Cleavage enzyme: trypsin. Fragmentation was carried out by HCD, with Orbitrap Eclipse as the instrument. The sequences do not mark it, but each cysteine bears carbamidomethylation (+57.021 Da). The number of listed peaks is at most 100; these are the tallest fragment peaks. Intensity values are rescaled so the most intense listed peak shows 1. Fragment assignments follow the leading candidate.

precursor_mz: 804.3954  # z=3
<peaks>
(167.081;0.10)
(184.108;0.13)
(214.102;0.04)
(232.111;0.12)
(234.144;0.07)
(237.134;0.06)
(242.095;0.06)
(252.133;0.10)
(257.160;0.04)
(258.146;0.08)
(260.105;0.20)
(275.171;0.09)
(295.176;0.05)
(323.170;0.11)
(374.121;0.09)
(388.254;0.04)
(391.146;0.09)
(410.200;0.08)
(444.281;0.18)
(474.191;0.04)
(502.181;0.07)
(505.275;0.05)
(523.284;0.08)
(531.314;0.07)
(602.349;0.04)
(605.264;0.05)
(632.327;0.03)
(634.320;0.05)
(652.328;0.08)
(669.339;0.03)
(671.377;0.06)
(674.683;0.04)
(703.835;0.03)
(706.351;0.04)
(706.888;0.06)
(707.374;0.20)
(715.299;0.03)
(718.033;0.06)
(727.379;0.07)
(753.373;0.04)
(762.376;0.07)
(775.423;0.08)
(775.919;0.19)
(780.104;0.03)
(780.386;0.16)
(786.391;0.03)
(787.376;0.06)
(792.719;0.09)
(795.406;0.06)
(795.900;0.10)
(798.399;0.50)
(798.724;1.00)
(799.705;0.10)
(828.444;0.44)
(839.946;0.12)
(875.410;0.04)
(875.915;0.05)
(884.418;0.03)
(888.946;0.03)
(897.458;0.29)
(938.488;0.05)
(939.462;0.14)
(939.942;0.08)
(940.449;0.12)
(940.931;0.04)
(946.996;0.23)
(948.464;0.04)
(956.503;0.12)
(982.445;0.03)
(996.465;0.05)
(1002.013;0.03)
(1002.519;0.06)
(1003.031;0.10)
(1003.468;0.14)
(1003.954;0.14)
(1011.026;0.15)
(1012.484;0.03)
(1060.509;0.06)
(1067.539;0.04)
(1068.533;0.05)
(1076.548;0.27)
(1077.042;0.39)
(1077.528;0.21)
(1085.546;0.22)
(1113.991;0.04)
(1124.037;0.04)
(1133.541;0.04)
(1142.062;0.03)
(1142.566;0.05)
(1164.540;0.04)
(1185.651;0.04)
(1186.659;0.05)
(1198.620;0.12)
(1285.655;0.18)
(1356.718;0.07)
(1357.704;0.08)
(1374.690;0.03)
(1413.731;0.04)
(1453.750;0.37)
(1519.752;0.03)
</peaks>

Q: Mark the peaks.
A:
232.111 → a2+
242.095 → b2-H2O+
257.160 → y2-H2O+
258.146 → y2-NH3+
260.105 → b2+
275.171 → y2+
374.121 → b3-NH3+
388.254 → y3+
391.146 → b3+
502.181 → b4-NH3+
605.264 → b10-NH3++
671.377 → y11++
706.888 → y12++
715.299 → b6-H2O+
718.033 → y18+++
775.423 → y13++
798.399 → p-H2O+++
798.724 → p-NH3+++
839.946 → y14++
875.410 → b15-NH3++
875.915 → b15-NH3++ isotope
888.946 → y15-NH3++
897.458 → y15++
938.488 → y16-NH3++
939.942 → b16-NH3++
940.449 → b16-NH3++ isotope
946.996 → y16++
1002.013 → y17-H2O++
1002.519 → y17-NH3++
1003.468 → b17-H2O++
1003.954 → b17-NH3++
1011.026 → y17++
1012.484 → b17++
1060.509 → b18-NH3++
1067.539 → y18-H2O++
1076.548 → y18++
1077.042 → y18++ isotope
1124.037 → b19-H2O++
1133.541 → y19-NH3++
1142.062 → y19++
1142.566 → y19++ isotope
1185.651 → y10+
1186.659 → y10+ isotope

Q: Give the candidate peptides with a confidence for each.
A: QMMQVDEHARPQTTLEQLQK
Match confidence: 0.99
Also possible: -
Likely also present: GPPASLEQPEASPISK (2+), giving y2+ 234.144, b3+ 252.133, b4+ 323.170, b5+ 410.200, y4+ 444.281, b6+ 523.284, y5+ 531.314, y6+ 602.349, b7+ 652.328, b8+ 780.386, y8+ 828.444, y9+ 956.503, y10+ 1085.546, y12+ 1285.655, b14+ 1374.690, y14+ 1453.750